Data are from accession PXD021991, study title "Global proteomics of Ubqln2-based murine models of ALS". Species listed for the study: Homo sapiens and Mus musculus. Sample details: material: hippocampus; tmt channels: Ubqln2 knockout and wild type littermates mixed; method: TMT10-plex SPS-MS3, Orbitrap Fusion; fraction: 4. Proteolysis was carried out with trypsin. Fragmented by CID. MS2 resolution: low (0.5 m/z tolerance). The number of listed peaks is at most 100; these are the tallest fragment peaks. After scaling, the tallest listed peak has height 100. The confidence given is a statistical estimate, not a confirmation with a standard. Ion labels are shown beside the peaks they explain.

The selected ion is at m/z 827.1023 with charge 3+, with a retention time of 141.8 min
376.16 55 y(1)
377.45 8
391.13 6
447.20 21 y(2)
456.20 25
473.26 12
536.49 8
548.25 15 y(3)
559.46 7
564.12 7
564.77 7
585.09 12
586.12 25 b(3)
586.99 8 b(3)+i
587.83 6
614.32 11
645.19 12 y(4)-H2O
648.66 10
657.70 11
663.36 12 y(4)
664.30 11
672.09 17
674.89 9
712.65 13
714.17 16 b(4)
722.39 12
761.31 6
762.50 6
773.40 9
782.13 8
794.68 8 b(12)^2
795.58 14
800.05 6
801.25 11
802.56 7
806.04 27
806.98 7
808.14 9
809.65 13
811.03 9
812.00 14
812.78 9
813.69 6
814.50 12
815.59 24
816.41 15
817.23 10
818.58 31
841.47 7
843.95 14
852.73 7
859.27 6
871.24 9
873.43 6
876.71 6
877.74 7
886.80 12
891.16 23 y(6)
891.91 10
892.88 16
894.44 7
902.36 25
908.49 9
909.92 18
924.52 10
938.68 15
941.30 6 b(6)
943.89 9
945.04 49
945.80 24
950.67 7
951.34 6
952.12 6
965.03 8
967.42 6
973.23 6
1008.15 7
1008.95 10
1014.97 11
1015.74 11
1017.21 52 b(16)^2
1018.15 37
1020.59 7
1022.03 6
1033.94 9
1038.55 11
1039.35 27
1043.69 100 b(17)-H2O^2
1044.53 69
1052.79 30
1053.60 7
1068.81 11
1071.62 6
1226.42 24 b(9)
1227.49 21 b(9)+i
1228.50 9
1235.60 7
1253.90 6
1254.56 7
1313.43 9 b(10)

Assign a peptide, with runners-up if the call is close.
{"(+229.16)-C(+57.02)PVQLNEGVSFQDLDTAK(+229.16)": "99%"}